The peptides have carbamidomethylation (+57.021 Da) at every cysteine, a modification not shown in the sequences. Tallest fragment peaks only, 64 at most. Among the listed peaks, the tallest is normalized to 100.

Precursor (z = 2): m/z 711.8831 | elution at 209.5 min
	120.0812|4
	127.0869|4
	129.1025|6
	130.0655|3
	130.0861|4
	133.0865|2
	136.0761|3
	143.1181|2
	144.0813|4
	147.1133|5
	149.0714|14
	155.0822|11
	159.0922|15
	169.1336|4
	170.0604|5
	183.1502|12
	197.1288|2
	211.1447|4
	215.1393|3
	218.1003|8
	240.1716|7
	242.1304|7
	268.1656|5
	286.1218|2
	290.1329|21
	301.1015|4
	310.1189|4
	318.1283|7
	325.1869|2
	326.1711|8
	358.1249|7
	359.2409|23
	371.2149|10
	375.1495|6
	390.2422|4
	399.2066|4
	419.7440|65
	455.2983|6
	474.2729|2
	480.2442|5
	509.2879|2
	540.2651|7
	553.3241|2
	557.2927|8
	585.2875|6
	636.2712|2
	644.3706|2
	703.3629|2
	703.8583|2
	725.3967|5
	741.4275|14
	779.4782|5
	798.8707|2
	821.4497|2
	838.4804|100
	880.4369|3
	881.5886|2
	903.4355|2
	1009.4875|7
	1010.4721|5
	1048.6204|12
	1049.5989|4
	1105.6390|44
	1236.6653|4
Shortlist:
  WMGPIPPAVN[Deamidated]ARL - 99%
Molecular formula: C66H103N17O16S
Calculated monoisotopic mass: 1421.7489 Da
Explained intensity: 70%
Backbone bonds with an ion: 7 of 12
Protein's organism: Homo sapiens
Measured neutral mass: 1421.752 Da
Residues whose order the peaks leave open: W1-M2, P4-I5, A8-V9, A11-L13
Fragment annotation: 127.0869 is int GP-CO; 155.0822 is int GP; 159.0922 is Imm-W; 183.1502 is int PI-CO; 211.1447 is int PI; 268.1656 is int GPI; 286.1218 is int MGP; 290.1329 is a2; 318.1283 is b2; 359.2409 is y3; 371.2149 is y7²⁺; 375.1495 is b3; 399.2066 is int MGPI; 419.7440 is y8²⁺; 474.2729 is y4; 480.2442 is int PPAVN[Deamidated]; 553.3241 is y11²⁺; 557.2927 is a5; 585.2875 is b5; 644.3706 is y6; 741.4275 is y7; 821.4497 is y8-NH3; 838.4804 is y8; 1048.6204 is y10; 1105.6390 is y11

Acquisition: Organism(s): Homo sapiens. Sample details: material: colorectal tissue, microdissected cells (FFPE); clinical group: adenoma. The fragmentation method was HCD.